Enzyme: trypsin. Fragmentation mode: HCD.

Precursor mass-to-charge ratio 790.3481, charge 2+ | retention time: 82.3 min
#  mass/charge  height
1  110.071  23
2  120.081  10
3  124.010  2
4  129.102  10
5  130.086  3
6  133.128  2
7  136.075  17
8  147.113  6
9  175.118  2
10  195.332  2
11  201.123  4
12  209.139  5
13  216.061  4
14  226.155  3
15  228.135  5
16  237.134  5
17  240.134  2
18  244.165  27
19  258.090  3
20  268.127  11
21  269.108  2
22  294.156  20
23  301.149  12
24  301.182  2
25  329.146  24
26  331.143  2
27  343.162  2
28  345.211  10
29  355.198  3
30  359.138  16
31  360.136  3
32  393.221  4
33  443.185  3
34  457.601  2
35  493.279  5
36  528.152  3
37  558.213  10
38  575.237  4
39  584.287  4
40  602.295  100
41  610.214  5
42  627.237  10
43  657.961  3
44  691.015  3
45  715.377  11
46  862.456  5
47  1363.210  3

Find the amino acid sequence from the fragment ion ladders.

From precursor m/z 790.3481 and charge 2+, the neutral mass comes to 1578.682 Da.

The y series goes from the C-terminus, and its starting value is water plus a proton (19.018):
y1 147.113: +128.095 = K
y2 244.165: +97.052 = P
y3 345.211: +101.046 = T
y5 602.295: +257.084 = possibly C(+57.02) + P, or E + Q
y6 715.377: +113.082 = L/I
y7 862.456: +147.079 = F
Whole peptide (MH+) minus the last y ion: 717.23 = unidentified residues

b series, N-terminal residue first, counted from a proton (1.007):
b(n) 216.061: +215.054 = unidentified residues
b(n) 329.146: +113.085 = L/I
b(n) 443.185: +114.039 = N
b(n) 558.213: +115.028 = D

Between the cleavages of b 558.213 and y 862.456, by the precursor mass: 160.03 = C(+57.02)

Putting the steps together: {215.054}LNDC[Carbamidomethyl]FL{257.084}TPK. This is not a full sequence. I and L are not distinguished.

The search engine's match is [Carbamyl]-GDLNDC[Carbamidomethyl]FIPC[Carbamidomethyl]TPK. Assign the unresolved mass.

215.054: [Carbamyl]-GD, 215.054 by calculation
257.084: PC[Carbamidomethyl], 257.083 by calculation
Peptide mass: 1578.681 Da (calculated).

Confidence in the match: 99%
Peak annotations:
- immonium F, 120.081
- y1-H2O, 129.102
- y1-NH3, 130.086
- y1, 147.113
- b2, 216.061
- y2-H2O, 226.155
- LN internal, 228.135
- y2, 244.165
- PC[Carbamidomethyl] internal, 258.090
- a3, 301.149
- b3, 329.146
- DLN internal, 343.162
- y3, 345.211
- PC[Carbamidomethyl]T internal, 359.138
- b4, 443.185
- b5, 558.213
- y5-H2O, 584.287
- y5, 602.295
- y6, 715.377
- y7, 862.456